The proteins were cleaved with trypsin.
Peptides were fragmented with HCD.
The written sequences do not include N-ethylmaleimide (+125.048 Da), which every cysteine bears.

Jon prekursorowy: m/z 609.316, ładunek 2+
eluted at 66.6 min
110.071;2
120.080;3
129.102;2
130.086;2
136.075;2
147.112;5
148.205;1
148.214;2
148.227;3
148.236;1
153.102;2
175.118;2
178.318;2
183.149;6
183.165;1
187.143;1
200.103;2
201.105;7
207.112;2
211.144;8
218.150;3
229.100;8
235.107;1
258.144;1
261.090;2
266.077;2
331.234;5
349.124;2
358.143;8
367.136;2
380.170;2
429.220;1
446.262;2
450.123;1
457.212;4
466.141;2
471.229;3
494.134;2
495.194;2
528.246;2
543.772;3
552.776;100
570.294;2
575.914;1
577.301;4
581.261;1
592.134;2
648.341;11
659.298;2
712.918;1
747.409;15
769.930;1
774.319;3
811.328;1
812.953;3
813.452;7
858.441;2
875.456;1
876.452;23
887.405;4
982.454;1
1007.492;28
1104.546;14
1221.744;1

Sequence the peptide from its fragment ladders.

The precursor m/z of 609.316 at charge 2+ translates to a neutral mass of 1216.617 Da.

From the C-terminus, the y series, with water plus one proton (19.018) as its origin:
y1 147.112: +128.094 = K
y2 218.150: +71.038 = A
y3 331.234: +113.084 = L/I
y4 446.262: +115.028 = D
y5 577.301: +131.039 = M
y6 648.341: +71.040 = A
y7 747.409: +99.068 = V
y8 876.452: +129.043 = E
y9 1007.492: +131.040 = M
y10 1104.546: +97.054 = P
Mass difference, last y ion to MH+: 113.08 = L/I

b-ion series, N-terminus onward, starting at 1.007 (a proton):
b2 211.144: +210.137 = a gap (could be L/I + P, in either order)
b4 471.229: +260.085 = a gap (could be E + M, in either order)
b5 570.294: +99.065 = V
b ion 887.405: +317.111 = a gap (could be M + W, in either order)
From: last b ion; to: whole peptide (MH+ - H2O); difference: 312.21 = possibly R + R

Spectrum assigned to IPMEVAMDLAK (calc. 1216.620 Da). The mass differences alone cannot distinguish L from I.

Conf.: near certain
Annotation:
  552.78 y10++
  1007.49 y9
  876.45 y8
  747.41 y7
  1104.55 y10
  648.34 y6
  229.10 int(PM)
  358.14 int(PME)
  211.14 b2
  201.11 int(PM-CO)
  183.15 a2
  331.23 y3
  147.11 y1
  887.41 b8
  577.30 y5
  457.21 int(PMEV)
  543.77 y10-H2O++
  218.15 y2
  471.23 b4
  129.10 y1-H2O
  130.09 y1-NH3
  528.25 int(PMEVA)
  261.09 int(ME)
  446.26 y4
  570.29 b5
  858.44 y8-H2O